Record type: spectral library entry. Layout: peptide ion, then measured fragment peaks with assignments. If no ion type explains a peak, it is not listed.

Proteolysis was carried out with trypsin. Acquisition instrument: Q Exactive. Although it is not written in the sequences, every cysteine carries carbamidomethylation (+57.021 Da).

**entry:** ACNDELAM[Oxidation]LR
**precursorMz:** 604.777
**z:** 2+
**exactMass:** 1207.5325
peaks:
102.06 104 (immonium E)
133.04 411 (immonium C(cam))
158.09 200 (y1-NH3)
175.12 999 (y1)
204.08 278 (a2)
232.08 298 (b2)
288.20 326 (y2)
371.24 99 (y3-CH4SO)
435.24 151 (y3)
442.28 311 (y4-CH4SO)
506.28 374 (y4)
555.37 407 (y5-CH4SO)
619.36 189 (y5)
684.41 547 (y6-CH4SO)
799.44 367 (y7-CH4SO)
863.44 130 (y7)
913.48 952 (y8-CH4SO)
977.47 123 (y8)
Estimated confidence: 0.99

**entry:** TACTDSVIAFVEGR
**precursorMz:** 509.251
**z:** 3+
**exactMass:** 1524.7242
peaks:
112.09 82 (immonium R-NH3)
120.08 973 (immonium F)
133.04 255 (immonium C(cam))
145.10 178 (a2)
157.13 75 (int(IA-CO))
158.09 305 (y1-NH3)
159.11 144 (int(SV-CO))
173.09 117 (b2)
175.12 450 (y1)
185.13 68 (int(IA))
185.17 77 (int(VI-CO))
187.11 122 (int(SV))
191.12 186 (int(AF-CO))
213.16 66 (int(VI))
215.11 115 (y2-NH3)
219.11 159 (int(AF))
219.15 208 (int(FV-CO))
232.08 57 (int(AC))
232.14 508 (y2)
247.14 70 (int(FV))
262.09 86 (int(CT))
315.11 54 (b3-H2O)
318.18 55 (int(AFV))
333.12 55 (b3)
344.16 67 (y3-NH3)
361.18 268 (y3)
377.11 182 (int(CTD))
460.25 140 (y4)
607.32 753 (y5)
618.22 74 (b6-H2O)
678.36 999 (y6)
717.28 54 (b7-H2O)
735.30 53 (b7)
791.44 234 (y7)
Estimated confidence: 0.99

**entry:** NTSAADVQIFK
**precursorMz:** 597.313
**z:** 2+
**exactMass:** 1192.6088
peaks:
101.07 311 (immonium Q)
120.08 999 (immonium F)
129.10 746 (y1-H2O)
147.11 734 (y1)
198.09 529 (b2-H2O)
199.07 498 (b2-NH3)
258.11 534 (int(AAD))
294.18 735 (y2)
343.16 360 (int(DVQ))
345.14 261 (int(SAAD))
407.26 427 (y3)
414.20 172 (int(ADVQ))
518.29 210 (y4-NH3)
535.32 193 (y4)
634.39 439 (y5)
749.41 553 (y6)
820.45 776 (y7)
891.49 329 (y8)
978.52 875 (y9)
Estimated confidence: 0.99

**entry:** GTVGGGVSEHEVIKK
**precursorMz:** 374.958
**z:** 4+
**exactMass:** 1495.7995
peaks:
102.06 171 (immonium E)
110.07 414 (immonium H)
129.10 999 (y1-H2O)
131.08 122 (a2)
141.07 66 (b2-H2O)
147.11 282 (y1)
159.08 103 (b2)
240.13 70 (b3-H2O)
275.21 75 (y2)
411.20 41 (b6-H2O)
487.36 26 (y4)
616.40 56 (y5)
753.46 163 (y6)
969.53 193 (y8)
Estimated confidence: 0.99

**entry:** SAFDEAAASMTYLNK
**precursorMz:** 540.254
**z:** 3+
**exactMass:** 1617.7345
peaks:
115.09 60 (int(AA-CO))
120.08 979 (immonium F)
129.10 497 (y1-H2O)
130.09 127 (y1-NH3)
136.08 311 (immonium Y)
143.08 206 (int(AA))
147.11 151 (y1)
159.08 229 (b2)
173.09 64 (int(EA-CO))
191.09 117 (int(SM-CO))
191.12 75 (int(AF-CO))
201.09 88 (int(EA))
217.08 55 (int(DE-CO))
219.08 77 (int(SM))
219.11 52 (int(AF))
235.11 127 (int(FD-CO))
237.12 225 (int(TY-CO))
243.15 61 (y2-H2O)
244.13 124 (y2-NH3)
245.08 265 (int(DE))
249.16 69 (int(YL-CO))
261.16 999 (y2)
263.10 241 (int(FD))
265.12 160 (int(TY))
277.16 63 (int(YL))
302.12 115 (int(SMT-H2O))
316.11 240 (int(DEA))
320.13 63 (int(SMT))
334.14 57 (int(AFD))
374.24 224 (y3)
387.15 62 (int(DEAA))
392.15 70 (int(FDE))
463.18 44 (int(AFDE))
532.20 49 (b5-H2O)
537.30 173 (y4)
603.24 78 (b6-H2O)
638.35 251 (y5)
769.39 51 (y6)
856.42 131 (y7)
Estimated confidence: 0.99